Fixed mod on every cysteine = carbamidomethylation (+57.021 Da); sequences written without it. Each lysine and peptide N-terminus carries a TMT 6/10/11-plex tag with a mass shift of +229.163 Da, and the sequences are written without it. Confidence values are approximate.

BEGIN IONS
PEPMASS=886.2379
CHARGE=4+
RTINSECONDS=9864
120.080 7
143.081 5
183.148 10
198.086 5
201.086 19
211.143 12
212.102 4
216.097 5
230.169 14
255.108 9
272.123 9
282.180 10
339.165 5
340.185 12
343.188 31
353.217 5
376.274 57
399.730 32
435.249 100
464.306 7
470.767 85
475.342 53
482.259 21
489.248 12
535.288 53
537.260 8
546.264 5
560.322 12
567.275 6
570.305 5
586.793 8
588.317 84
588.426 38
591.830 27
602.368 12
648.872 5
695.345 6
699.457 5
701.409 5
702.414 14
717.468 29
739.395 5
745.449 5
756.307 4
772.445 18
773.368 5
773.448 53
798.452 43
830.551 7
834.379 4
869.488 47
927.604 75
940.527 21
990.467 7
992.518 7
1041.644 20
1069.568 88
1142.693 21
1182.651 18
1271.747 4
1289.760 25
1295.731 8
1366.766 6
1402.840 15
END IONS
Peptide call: DGSVPLAAEILAGGCAGGSQVIFTNPLEIVK
Estimated probability: 0.99
Modifications: only the fixed ones; Calculated mass: 3540.9268 Da; Explained intensity: 62%; Cleavages seen: 19 of 30; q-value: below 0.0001; Protein's organism: Felis catus
Fragment assignments:
- 376.274: y1
- 475.342: y2
- 588.426: y3
- 717.468: y4
- 830.551: y5
- 927.604: y6
- 464.306: y6++
- 1041.644: y7
- 1142.693: y8
- 1289.760: y9
- 1402.840: y10
- 489.248: b3
- 588.317: b4
- 798.452: b6
- 869.488: b7
- 940.527: b8
- 1069.568: b9
- 1182.651: b10
- 1295.731: b11
- 1366.766: b12
- 699.457: y4-H2O
- 1271.747: y9-H2O
- 570.305: b4-H2O
- 560.322: a4
- 143.081: int AA
- 183.148: int PL-CO
- 198.086: int SQ-H2O
- 201.086: int AE
- 211.143: int PL
- 212.102: int NP
- 216.097: int SQ
- 272.123: int AAE
- 282.180: int PLA
- 340.185: int PLE
- 353.217: int PLAA
- 482.259: int PLAAE
- 120.080: imm F
- 230.169: cleaved tag

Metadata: Sampled organism(s): Felis catus. Protein digestion was performed with trypsin. MS used: Orbitrap Fusion Lumos.